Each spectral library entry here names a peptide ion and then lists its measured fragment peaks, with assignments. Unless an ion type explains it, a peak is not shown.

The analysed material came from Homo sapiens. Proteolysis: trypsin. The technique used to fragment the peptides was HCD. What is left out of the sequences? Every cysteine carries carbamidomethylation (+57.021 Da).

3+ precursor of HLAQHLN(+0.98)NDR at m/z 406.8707
  110.07=9999 "imm. H"
  158.09=521 "y1-NH3"
  175.12=4499 "y1"
  223.16=4687 "a2"
  230.08=339 "internal N(+0.98)N"
  251.15=4807 "b2"
  266.12=580 "internal QH"
  273.12=586 "y2-NH3"
  290.14=429 "y2"
  294.16=1489 "b5^2"
  304.18=1723 "b3-H2O"
  322.19=1642 "b3"
  337.16=1085 "internal AQH"
  345.10=306 "internal N(+0.98)ND"
  385.18=1675 "y6^2"
  387.16=806 "y3-NH3"
  404.19=6225 "y3"
  422.25=1431 "a4"
  433.22=312 "b4-NH3"
  440.20=478 "y7-H2O^2"
  450.25=5102 "b4"
  484.73=586 "y8^2"
  502.19=1324 "y4-NH3"
  519.21=8544 "y4"
  559.31=1031 "a5"
  587.30=1155 "b5"
  632.30=4228 "y5"
  769.36=1470 "y6"
Confidence: 99%

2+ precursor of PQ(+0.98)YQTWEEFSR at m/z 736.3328
  136.08=1371 "imm. Y"
  175.12=806 "y1"
  199.11=5410 "a2"
  227.10=9179 "b2"
  245.13=134 "y2-NH3"
  262.15=828 "y2"
  288.13=135 "internal TW"
  292.13=1117 "internal YQ"
  375.17=371 "internal YQT-H2O"
  390.17=2697 "b3"
  393.18=403 "internal YQT"
  409.22=1745 "y3"
  421.17=170 "internal Q(+0.98)YQ"
  490.23=381 "a4"
  500.22=288 "b4-H2O"
  518.23=1612 "b4"
  532.75=381 "y8-H2O^2"
  538.26=2446 "y4"
  601.27=829 "b5-H2O"
  614.27=296 "y9-H2O^2"
  614.77=320 "y9-NH3^2"
  619.27=574 "b5"
  623.28=309 "y9^2"
  649.30=320 "y5-H2O"
  667.31=3291 "y5"
  678.80=352 "y10-H2O^2"
  727.33=1478 "precursor-H2O^2"
  727.82=1645 "precursor-NH3^2"
  853.39=5141 "y6"
  936.42=498 "y7-H2O"
  954.43=8813 "y7"
  1064.48=954 "y8-H2O"
  1065.47=1540 "y8-NH3"
  1082.49=4531 "y8"
  1210.52=464 "b9"
  1228.54=441 "y9-NH3"
  1245.56=9999 "y9"
  1356.59=560 "y10-H2O"
  1357.58=597 "y10-NH3"
  1374.60=2098 "y10"
Confidence: 99%

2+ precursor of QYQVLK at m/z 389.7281
  129.10=5534 "y1-H2O"
  130.09=5880 "y1-NH3"
  136.08=4089 "imm. Y"
  147.11=9711 "y1"
  185.17=736 "internal VL-CO"
  200.14=448 "internal QV-CO"
  213.16=409 "internal VL"
  228.14=573 "internal QV"
  242.19=1350 "y2-H2O"
  243.17=186 "y2-NH3"
  260.20=7220 "y2"
  264.14=829 "a2"
  274.12=2743 "b2-H2O"
  275.10=3159 "b2-NH3"
  292.13=2453 "b2"
  341.22=447 "internal QVL"
  359.27=3781 "y3"
  380.72=9999 "precursor-H2O^2"
  402.18=6290 "b3-H2O"
  403.16=8283 "b3-NH3"
  420.19=546 "b3"
  469.31=1372 "y4-H2O"
  470.30=5957 "y4-NH3"
  487.33=2806 "y4"
  501.25=7386 "b4-H2O"
  519.26=118 "b4"
  614.33=1487 "b5-H2O"
  632.34=194 "b5"
  633.36=113 "y5-NH3"
  650.39=1329 "y5"
Confidence: 99%